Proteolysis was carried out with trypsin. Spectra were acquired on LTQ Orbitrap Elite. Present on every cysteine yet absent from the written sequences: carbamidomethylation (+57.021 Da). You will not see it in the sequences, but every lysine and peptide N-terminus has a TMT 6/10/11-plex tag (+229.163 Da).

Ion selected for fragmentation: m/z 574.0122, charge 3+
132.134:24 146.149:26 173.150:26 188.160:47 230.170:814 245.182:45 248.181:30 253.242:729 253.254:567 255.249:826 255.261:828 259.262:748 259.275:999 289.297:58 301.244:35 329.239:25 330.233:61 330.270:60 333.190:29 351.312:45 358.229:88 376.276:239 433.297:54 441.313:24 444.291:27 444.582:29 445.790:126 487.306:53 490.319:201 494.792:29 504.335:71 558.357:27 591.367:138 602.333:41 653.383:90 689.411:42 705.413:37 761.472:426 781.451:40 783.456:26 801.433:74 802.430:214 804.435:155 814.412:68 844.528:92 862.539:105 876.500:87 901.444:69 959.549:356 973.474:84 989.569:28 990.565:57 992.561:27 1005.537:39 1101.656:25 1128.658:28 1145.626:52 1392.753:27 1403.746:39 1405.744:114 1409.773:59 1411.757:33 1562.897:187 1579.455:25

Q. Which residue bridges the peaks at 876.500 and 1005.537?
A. Subtraction gives 129.037, which matches the residue mass of glutamate (E) (129.043).

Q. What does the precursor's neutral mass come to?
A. 1719.015 Da, the result of (m/z minus 1.00728) times 3.

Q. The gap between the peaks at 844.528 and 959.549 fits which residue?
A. The gap amounts to 115.021; the matching residue is asparagine (N) with deamidation at residue mass 115.027.

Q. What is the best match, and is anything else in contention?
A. {"QKEN(+0.98)GISQK": "99%"}

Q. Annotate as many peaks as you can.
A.
y1 +K	376.276
y2 +Q	504.335
y3 +S	591.367
y5 +GI	761.472
y6 +N(+0.98)	876.500
y7 +E	1005.537
b1 +Q	358.229
b3 +KE	844.528
b4 +N(+0.98)	959.549
y2-NH3	487.306
a1	330.233
intact tag	230.170

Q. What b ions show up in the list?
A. b1, b3 and b4.

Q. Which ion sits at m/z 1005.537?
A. At m/z 1005.537: y7, corresponding to the last 7 residues (ENGISQK), charge 1+.

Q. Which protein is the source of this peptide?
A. Pyruvate dehydrogenase phosphatase regulatory subunit (MGAL_10B084078, A0A8B6DJK7), residues 726 to 734; the same sequence is also encoded elsewhere (other genes: 1).

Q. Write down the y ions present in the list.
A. y1, y2, y3, y5, y6 and y7.